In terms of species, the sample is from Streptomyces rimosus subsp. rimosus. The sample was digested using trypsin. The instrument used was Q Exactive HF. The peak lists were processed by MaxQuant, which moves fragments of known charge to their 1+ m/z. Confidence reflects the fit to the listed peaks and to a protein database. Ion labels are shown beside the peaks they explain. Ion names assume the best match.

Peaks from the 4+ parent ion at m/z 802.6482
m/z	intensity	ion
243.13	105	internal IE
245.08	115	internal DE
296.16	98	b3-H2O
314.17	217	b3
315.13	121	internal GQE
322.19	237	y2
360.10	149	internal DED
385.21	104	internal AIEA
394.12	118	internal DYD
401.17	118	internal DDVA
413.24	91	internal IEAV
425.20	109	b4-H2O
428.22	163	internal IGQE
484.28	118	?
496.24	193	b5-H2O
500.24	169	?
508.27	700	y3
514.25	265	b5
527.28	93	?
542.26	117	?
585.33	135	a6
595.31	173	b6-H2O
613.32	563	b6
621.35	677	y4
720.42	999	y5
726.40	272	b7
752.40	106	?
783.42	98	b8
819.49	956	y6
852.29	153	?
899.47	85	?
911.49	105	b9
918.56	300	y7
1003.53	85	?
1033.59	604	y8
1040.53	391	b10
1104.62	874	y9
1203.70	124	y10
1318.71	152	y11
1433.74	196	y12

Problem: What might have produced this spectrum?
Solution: EAIEAVIGQEIVDEDYDDVADVVVLWFR - 0.99

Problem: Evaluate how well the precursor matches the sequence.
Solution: The calculated m/z is 802.6488, so the error is -0.7 ppm.

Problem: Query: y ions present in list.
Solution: y2, y3, y4, y5, y6, y7, y8, y9, y10, y11 and y12.

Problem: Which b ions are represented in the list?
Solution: b3, b5, b6, b7, b8, b9 and b10.